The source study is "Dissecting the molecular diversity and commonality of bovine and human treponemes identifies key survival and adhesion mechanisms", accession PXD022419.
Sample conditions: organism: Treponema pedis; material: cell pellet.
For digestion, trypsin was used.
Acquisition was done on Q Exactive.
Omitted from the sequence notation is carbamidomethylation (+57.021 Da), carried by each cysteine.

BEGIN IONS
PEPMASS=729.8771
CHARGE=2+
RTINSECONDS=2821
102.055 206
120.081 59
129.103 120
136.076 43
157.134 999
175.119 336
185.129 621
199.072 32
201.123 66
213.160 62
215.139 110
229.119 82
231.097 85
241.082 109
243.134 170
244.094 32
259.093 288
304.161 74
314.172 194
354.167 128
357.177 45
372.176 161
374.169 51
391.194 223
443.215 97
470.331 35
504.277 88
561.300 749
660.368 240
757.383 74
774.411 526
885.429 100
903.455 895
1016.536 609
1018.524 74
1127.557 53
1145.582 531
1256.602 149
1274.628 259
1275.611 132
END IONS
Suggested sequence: ALEELENVGLSER - confident, 99%
Molecular formula: C61H103N17O24
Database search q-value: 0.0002
Observed mass: 1457.740 Da
Matched peaks:
175.119,y1
304.161,y2
391.194,y3
504.277,y4
561.300,y5
660.368,y6
774.411,y7
903.455,y8
1016.536,y9
1145.582,y10
1274.628,y11
185.129,b2
314.172,b3
443.215,b4
374.169,y3-NH3
757.383,y7-NH3
1256.602,y11-H2O
157.134,a2
201.123,int(LS)
215.139,int(LE-CO)
231.097,int(EE-CO)
241.082,int(EE-H2O)
243.134,int(LE)
244.094,int(EN)
259.093,int(EE)
354.167,int(LEE-H2O)
357.177,int(LEN)
372.176,int(LEE)
102.055,imm(E)